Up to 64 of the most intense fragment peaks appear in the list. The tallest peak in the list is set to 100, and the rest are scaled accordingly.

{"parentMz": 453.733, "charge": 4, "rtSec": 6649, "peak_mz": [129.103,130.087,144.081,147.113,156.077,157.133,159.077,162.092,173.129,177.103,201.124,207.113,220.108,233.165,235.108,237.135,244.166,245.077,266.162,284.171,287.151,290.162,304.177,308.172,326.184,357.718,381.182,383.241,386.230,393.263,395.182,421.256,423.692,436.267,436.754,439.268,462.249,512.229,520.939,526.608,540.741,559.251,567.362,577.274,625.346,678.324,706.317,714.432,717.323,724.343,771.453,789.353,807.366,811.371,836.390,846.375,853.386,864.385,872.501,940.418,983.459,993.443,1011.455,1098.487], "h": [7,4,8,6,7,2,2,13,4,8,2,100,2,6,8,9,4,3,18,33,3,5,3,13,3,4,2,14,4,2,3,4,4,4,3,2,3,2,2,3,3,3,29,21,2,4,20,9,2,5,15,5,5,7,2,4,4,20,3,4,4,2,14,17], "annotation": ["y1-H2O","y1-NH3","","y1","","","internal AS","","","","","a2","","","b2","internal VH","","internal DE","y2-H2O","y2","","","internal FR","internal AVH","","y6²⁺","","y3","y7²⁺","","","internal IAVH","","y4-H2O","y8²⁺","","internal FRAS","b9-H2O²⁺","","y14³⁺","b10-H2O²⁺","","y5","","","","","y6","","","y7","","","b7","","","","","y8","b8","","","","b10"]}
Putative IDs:
1. SFFRASDETGFIAVHK - very high
Calculated mass: 1810.9002 Da
Cleavages seen: 9 of 15
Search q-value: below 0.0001
Order not fixed by the main ion series: S1-F2, F3-D7, I12-A13

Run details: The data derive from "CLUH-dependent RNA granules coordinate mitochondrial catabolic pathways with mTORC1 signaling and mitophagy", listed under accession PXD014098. Organism: Mus musculus. Experimental condition: material: primary hepatocytes; genotype: liver-specific Cluh knockout. Proteolysis was carried out with trypsin. MS2 spectra: HCD, acquired on Q Exactive.